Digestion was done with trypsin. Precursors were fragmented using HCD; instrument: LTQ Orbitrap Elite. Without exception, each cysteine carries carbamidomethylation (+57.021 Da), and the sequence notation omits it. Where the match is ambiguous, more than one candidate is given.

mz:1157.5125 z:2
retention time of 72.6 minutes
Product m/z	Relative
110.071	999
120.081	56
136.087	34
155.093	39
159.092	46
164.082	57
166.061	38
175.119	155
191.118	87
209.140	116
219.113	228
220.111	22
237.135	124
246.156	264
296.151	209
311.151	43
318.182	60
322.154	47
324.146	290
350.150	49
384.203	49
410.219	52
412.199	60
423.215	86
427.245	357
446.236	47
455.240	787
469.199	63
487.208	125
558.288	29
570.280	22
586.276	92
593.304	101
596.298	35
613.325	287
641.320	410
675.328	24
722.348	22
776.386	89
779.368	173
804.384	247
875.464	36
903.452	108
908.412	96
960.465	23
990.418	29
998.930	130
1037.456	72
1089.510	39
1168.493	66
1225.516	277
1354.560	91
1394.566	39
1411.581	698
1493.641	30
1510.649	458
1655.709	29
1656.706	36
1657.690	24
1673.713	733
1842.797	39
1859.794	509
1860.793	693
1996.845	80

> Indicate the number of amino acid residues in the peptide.
Its length is 20 residues.

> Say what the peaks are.
  110.071 imm H
  455.240 b4
  1673.713 y15
  1411.581 y13
  1860.793 y16 13C
  1859.794 y16
  1510.649 y14
  641.320 b5
  427.245 a4
  324.146 int(HW)
  613.325 a5
  1225.516 y11
  246.156 y2
  804.384 b6
  219.113 b2
  296.151 int(HW-CO)
  779.368 y7
  175.119 y1
  998.930 y17^2
  487.208 int(HWY)
  237.135 int(VH)
  209.140 int(VH-CO)
  903.452 b7
  593.304 y5
  908.412 y8
  586.276 int(VHWY)
  1354.560 y12
  776.386 a6
  191.118 a2
  423.215 int(VHW)
  1996.845 y17
  1037.456 y9
  1168.493 y10
  318.182 b3
  120.081 imm F
  384.203 int(FVH)
  350.150 int(WY)
  446.236 y4
  322.154 int(WY-CO)
  159.092 imm W
  1394.566 y13-NH3
  1089.510 b9
  1656.706 y15-H2O 13C
  1655.709 y15-H2O
  990.418 y17-NH3^2
  960.465 b8
  722.348 y6
  570.280 int(FVHW)

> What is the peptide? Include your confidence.
AFVHWYVGEGMEEGEFAEAR 0.99